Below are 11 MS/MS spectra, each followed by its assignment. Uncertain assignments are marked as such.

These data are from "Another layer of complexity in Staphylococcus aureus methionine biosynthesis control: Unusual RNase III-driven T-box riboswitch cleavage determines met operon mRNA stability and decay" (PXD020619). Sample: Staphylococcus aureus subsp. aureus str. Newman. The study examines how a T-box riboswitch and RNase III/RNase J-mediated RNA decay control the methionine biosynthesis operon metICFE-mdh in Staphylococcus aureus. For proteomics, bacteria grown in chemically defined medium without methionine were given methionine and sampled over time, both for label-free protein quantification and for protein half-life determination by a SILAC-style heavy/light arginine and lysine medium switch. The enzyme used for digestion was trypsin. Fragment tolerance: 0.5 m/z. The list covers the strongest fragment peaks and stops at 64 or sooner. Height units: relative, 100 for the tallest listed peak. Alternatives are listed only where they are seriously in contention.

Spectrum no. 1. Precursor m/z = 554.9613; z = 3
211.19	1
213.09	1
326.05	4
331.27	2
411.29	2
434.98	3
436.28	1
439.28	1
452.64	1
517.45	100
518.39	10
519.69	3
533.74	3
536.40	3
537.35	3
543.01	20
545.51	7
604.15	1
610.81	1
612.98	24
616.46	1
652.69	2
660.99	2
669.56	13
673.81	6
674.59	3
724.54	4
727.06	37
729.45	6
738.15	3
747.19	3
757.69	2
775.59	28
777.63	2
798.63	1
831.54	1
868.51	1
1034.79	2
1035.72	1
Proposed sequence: LPDIGEGIH[+57.0215]EGEIVK
Match confidence: more likely than not
Runners-up: none close
Ion assignments: 434.98 = y7(2+), 517.45 = y14(3+), 545.51 = y5, 612.98 = y11(2+), 669.56 = y12(2+), 727.06 = y13(2+), 775.59 = y14(2+)

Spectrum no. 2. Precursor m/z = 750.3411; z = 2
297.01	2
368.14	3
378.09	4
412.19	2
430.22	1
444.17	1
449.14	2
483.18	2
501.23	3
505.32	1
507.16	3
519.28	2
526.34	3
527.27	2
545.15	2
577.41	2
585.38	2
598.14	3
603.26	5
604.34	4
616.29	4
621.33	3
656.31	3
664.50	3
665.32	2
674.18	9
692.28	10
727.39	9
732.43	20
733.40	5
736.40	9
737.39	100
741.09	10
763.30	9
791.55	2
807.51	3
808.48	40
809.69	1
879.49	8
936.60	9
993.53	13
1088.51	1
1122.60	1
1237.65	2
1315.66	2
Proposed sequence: FDDEGGAAPNNNLR[+10.0083]
Match confidence: almost certain
Runners-up: none close
Molecular formula: C55[13C]6H92N16[15N]4O24
Calculated mass: 1498.6676 Da
Precursor mass error: +0.0 ppm
Intensity explained: 70%
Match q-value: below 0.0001
Ion assignments: 378.09 = b3, 507.16 = b4, 526.34 = y4, 603.26 = b6-18, 621.33 = b6, 674.18 = b7-18, 692.28 = b7, 737.39 = y6, 741.09 = prec-18(2+), 763.30 = b8, 808.48 = y7, 879.49 = y8, 936.60 = y9, 993.53 = y10, 1088.51 = b11, 1237.65 = y12, 1315.66 = b13

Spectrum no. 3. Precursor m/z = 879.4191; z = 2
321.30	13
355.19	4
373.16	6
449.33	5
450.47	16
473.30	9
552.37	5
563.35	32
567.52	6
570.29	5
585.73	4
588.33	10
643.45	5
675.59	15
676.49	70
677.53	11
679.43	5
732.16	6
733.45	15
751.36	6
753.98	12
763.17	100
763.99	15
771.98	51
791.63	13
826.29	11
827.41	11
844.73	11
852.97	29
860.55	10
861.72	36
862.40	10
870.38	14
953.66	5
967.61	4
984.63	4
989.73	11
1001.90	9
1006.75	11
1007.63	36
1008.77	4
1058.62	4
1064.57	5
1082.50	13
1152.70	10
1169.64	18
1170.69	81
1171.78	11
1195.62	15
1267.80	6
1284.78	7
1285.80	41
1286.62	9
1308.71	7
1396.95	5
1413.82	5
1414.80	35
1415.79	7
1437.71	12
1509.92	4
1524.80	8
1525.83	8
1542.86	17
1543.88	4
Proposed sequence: SQQEDYESDILEK[+8.0142]R[+10.0083]
Match confidence: almost certain
Runners-up: none close
Molecular formula: C60[13C]12H114N14[15N]6O30
Calculated mass: 1756.8234 Da
Precursor mass error: +0.1 ppm
Intensity explained: 74%
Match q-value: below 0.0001
Ion assignments: 321.30 = y2, 450.47 = y3, 473.30 = b4, 563.35 = y4, 570.29 = b5-18, 588.33 = b5, 643.45 = y10(2+), 676.49 = y5, 677.53 = y5+i, 733.45 = b6-18, 751.36 = b6, 763.17 = y12-18(2+), 771.98 = y12(2+), 791.63 = y6, 860.55 = y7-18, 862.40 = b7-18, 870.38 = prec-18(2+), 967.61 = b8, 989.73 = y8-18, 1007.63 = y8, 1008.77 = y8+i, 1064.57 = b9-18, 1082.50 = b9, 1152.70 = y9-18, 1170.69 = y9, 1171.78 = y9+i, 1195.62 = b10, 1267.80 = y10-18, 1285.80 = y10, 1286.62 = y10+i, 1308.71 = b11, 1414.80 = y11, 1415.79 = y11+i, 1437.71 = b12, 1524.80 = y12-18, 1542.86 = y12, 1543.88 = y12+i

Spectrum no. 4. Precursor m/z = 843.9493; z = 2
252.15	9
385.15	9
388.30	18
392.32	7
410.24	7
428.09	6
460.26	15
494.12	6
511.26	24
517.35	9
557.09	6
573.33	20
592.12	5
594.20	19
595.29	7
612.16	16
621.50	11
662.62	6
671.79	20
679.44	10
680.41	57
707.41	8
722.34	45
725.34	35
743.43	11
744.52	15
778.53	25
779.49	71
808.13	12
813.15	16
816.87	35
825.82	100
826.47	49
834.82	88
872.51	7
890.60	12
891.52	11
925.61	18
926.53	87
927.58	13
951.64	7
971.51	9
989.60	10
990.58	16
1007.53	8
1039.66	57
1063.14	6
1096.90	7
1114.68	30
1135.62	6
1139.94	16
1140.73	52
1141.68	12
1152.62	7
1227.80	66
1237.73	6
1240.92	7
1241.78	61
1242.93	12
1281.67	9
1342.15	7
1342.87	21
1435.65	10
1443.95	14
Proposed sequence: ENTTTTLFVYEK[+8.0142]PK[+8.0142]
Match confidence: almost certain
Runners-up: none close
Molecular formula: C64[13C]12H119N13[15N]4O25
Calculated mass: 1685.8847 Da
Precursor mass error: -0.4 ppm
Intensity explained: 51%
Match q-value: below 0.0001
Ion assignments: 252.15 = y2, 388.30 = y3, 428.09 = b4-18, 517.35 = y4, 621.50 = y10(2+), 680.41 = y5, 722.34 = y12(2+), 743.43 = b7-18, 779.49 = y6, 834.82 = prec-18(2+), 926.53 = y7, 927.58 = y7+i, 989.60 = b9-18, 990.58 = b9-17, 1007.53 = b9, 1039.66 = y8, 1140.73 = y9, 1141.68 = y9+i, 1152.62 = b10-18, 1241.78 = y10, 1242.93 = y10+i, 1281.67 = b11-18, 1342.87 = y11, 1435.65 = b12, 1443.95 = y12

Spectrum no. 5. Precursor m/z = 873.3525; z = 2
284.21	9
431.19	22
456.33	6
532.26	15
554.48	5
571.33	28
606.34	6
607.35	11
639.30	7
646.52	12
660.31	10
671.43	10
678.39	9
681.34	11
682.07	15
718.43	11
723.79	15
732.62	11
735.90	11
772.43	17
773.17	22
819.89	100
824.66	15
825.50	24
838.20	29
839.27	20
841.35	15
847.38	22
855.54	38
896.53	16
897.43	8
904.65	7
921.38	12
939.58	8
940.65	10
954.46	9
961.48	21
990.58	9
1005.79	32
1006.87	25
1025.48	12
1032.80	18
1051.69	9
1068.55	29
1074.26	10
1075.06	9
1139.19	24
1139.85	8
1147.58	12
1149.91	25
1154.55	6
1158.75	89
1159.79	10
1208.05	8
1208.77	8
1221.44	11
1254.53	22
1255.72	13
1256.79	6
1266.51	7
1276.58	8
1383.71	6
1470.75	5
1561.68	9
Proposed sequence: SSTSEDANEM[+15.9949]C[+57.0215]SFVR[+10.0083]
Match confidence: almost certain
Runners-up: none close
Molecular formula: C61[13C]6H106N16[15N]4O30S2
Calculated mass: 1744.6908 Da
Precursor mass error: -0.2 ppm
Intensity explained: 19%
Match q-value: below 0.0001
Ion assignments: 284.21 = y2, 431.19 = y3, 607.35 = b6, 660.31 = b7-18 or y5-18, 678.39 = y5 or b7, 735.90 = y12(2+), 825.50 = y6, 921.38 = b9, 954.46 = y7, 1068.55 = y8 or b10, 1254.53 = y10, 1255.72 = y10+i, 1383.71 = y11, 1470.75 = y12, 1561.68 = b14

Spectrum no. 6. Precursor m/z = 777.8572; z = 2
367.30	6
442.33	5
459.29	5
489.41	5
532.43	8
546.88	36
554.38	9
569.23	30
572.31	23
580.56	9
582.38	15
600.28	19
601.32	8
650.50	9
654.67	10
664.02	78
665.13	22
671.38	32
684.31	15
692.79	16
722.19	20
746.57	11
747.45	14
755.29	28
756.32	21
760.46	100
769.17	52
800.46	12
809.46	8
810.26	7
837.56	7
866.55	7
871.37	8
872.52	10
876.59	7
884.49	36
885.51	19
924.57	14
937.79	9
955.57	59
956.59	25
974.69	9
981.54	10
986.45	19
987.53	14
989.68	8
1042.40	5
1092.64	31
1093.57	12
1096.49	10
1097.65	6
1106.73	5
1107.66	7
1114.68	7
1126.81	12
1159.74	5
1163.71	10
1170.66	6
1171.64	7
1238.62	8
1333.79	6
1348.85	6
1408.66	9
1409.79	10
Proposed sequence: IDYAHAEADTTYGK
Match confidence: almost certain
Runners-up: none close
Molecular formula: C68H99N17O25
Calculated mass: 1553.6998 Da
Precursor mass error: +0.0 ppm
Intensity explained: 59%
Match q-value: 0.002
Specificity: one end was not made by the enzyme
Ion assignments: 367.30 = y3, 546.88 = y10(2+), 569.23 = y5, 572.31 = a5, 582.38 = b5-18 or y11(2+), 600.28 = b5, 601.32 = b5+i, 664.02 = y12(2+), 671.38 = b6, 684.31 = y6, 755.29 = y7, 769.17 = prec-18(2+), 800.46 = b7, 866.55 = y8-18, 871.37 = b8, 884.49 = y8, 885.51 = y8+i, 955.57 = y9, 956.59 = y9+i, 986.45 = b9, 987.53 = b9+i, 1092.64 = y10, 1093.57 = y10+i, 1163.71 = y11, 1170.66 = b11-18, 1333.79 = b12-18, 1408.66 = b13, 1409.79 = b13+i

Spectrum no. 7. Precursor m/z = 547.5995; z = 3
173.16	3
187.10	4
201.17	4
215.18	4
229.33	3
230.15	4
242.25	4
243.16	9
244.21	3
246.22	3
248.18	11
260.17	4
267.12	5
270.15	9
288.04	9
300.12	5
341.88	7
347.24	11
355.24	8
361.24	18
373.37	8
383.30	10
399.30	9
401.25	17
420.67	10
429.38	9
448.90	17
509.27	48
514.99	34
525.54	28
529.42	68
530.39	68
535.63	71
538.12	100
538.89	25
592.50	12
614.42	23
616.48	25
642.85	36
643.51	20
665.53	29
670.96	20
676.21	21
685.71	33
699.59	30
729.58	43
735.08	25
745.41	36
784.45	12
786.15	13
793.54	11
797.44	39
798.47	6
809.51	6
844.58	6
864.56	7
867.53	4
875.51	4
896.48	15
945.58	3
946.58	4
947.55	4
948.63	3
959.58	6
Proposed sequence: N[+0.9840]GKEIAMVDYDKEK
Match confidence: highly likely
Runners-up: none close
Molecular formula: C70H113N17O26S
Calculated mass: 1639.7763 Da
Precursor mass error: +0.2 ppm
Intensity explained: 23%
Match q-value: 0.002
Ion assignments: 173.16 = b2, 260.17 = y4(2+), 341.88 = y5(2+), 373.37 = b7(2+), 448.90 = y7(2+), 509.27 = y13(3+), 614.42 = b6, 670.96 = y11(2+), 735.08 = y12(2+), 745.41 = b7, 797.44 = y6, 798.47 = y6+i, 844.58 = b8, 896.48 = y7, 959.58 = b9

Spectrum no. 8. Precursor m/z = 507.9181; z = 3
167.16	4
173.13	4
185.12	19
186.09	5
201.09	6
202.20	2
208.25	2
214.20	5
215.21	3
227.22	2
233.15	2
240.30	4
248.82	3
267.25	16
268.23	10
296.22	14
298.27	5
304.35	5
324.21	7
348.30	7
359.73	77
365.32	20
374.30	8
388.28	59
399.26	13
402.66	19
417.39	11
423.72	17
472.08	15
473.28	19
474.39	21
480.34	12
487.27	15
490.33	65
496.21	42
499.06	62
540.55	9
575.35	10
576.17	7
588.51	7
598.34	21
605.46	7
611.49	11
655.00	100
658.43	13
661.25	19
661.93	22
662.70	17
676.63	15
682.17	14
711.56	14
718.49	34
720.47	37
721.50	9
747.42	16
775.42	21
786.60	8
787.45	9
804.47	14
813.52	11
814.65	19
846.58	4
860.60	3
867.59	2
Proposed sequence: IANFETAGPLC[+57.0215]YR[+10.0083]
Match confidence: almost certain
Runners-up: none close
Molecular formula: C61[13C]6H102N14[15N]4O20S
Calculated mass: 1520.7321 Da
Precursor mass error: +0.2 ppm
Intensity explained: 44%
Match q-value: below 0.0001
Ion assignments: 185.12 = y1 or b2, 348.30 = y2, 359.73 = y5(2+), 365.32 = b7-18(2+), 374.30 = b7(2+), 388.28 = y6(2+), 402.66 = b8(2+), 423.72 = y7(2+), 474.39 = y8(2+), 490.33 = y3-18, 499.06 = b10-18(2+), 575.35 = b5, 718.49 = y5, 747.42 = b7, 775.42 = y6, 804.47 = b8, 846.58 = y7

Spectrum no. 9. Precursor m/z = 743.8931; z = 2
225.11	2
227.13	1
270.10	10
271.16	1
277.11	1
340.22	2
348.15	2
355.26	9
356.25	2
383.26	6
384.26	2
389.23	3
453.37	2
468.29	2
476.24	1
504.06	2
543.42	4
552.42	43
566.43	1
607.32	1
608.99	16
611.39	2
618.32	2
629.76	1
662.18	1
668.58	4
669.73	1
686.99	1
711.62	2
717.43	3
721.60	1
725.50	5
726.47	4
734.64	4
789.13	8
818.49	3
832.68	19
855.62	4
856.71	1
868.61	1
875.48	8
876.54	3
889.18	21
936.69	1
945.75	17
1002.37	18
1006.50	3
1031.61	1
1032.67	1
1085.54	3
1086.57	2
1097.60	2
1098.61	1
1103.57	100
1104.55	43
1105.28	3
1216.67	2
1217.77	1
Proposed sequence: no confident match

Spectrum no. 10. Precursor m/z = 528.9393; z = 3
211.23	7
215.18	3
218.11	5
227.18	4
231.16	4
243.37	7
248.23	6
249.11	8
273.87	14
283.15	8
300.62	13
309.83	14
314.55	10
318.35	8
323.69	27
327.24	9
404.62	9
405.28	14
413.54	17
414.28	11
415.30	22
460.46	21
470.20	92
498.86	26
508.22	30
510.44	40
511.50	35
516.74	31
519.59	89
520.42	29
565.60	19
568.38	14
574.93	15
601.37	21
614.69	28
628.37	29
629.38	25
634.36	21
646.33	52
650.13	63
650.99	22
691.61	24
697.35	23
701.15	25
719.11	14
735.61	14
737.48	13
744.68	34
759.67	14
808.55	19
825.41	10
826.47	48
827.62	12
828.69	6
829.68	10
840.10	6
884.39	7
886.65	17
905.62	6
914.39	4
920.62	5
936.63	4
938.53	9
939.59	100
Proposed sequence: LFANTVIEEYSYK[+8.0142]
Match confidence: almost certain
Runners-up: none close
Molecular formula: C68[13C]6H109N13[15N]2O23
Calculated mass: 1583.7963 Da
Precursor mass error: -0.1 ppm
Intensity explained: 38%
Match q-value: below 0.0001
Ion assignments: 318.35 = y2, 323.69 = b6(2+), 405.28 = y3, 470.20 = y7(2+), 519.59 = y8(2+), 568.38 = y4, 634.36 = b11(2+), 646.33 = b6, 697.35 = y5, 759.67 = b7, 826.47 = y6, 827.62 = y6+i, 939.59 = y7

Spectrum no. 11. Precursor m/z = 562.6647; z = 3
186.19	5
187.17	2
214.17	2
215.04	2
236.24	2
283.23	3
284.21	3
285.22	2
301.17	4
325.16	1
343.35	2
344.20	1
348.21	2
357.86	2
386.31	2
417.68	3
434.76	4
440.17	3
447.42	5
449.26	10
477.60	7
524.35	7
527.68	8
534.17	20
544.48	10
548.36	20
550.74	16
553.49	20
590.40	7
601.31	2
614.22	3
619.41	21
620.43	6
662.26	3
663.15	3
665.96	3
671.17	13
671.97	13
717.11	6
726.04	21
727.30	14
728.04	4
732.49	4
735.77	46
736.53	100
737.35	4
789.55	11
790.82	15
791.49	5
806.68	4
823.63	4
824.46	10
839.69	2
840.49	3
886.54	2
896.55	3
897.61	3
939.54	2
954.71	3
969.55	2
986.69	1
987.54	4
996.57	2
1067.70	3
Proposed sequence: VK[+8.0142]DK[+8.0142]APEIGLATVYR[+10.0083]
Match confidence: almost certain
Runners-up: none close
Molecular formula: C57[13C]18H126N12[15N]8O22
Calculated mass: 1684.9722 Da
Precursor mass error: +0.0 ppm
Intensity explained: 24%
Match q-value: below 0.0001
Ion assignments: 236.24 = b2, 447.42 = y3, 449.26 = b8(2+), 534.17 = b10(2+), 548.36 = y4, 601.31 = y5-18, 619.41 = y5, 726.04 = y13(2+), 732.49 = y6, 789.55 = y7, 897.61 = b8, 954.71 = b9, 1067.70 = b10